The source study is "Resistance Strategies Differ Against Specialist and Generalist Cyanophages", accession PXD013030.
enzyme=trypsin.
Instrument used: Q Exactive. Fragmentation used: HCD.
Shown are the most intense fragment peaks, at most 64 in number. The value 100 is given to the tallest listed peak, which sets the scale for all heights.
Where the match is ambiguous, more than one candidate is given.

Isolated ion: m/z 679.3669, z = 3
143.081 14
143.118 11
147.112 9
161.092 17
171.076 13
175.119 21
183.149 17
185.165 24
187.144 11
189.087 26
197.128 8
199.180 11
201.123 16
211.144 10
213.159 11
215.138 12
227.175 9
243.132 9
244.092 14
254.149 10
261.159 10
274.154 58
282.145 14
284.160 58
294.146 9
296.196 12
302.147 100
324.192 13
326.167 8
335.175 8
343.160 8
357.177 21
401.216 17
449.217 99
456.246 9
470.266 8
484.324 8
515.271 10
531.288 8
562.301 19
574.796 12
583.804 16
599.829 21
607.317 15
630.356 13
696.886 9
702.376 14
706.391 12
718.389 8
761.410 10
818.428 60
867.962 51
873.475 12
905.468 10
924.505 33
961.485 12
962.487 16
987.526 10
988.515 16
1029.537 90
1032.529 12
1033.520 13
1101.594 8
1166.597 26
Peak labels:
147.11: y1
335.18: y3
1029.54: y10
515.27: y10(2+)
1166.60: y11
583.80: y11(2+)
696.89: y13(2+)
761.41: y14(2+)
818.43: y15(2+)
867.96: y16(2+)
924.51: y17(2+)
189.09: b2
574.80: y11-H2O(2+)
171.08: b2-H2O
284.16: b3-H2O
161.09: a2
343.16: int. VNE
357.18: int. NEL
456.25: int. LVNE
Top candidate: STLVNELLHPALENGLGMK
Match probability: 0.99
Modifications: none; Chemical formula: C89H150N24O28S; Precursor error: +0.8 ppm; Explained intensity: 38%; Backbone bonds with an ion: 9 of 18; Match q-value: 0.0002; Neutral mass: 2035.079 Da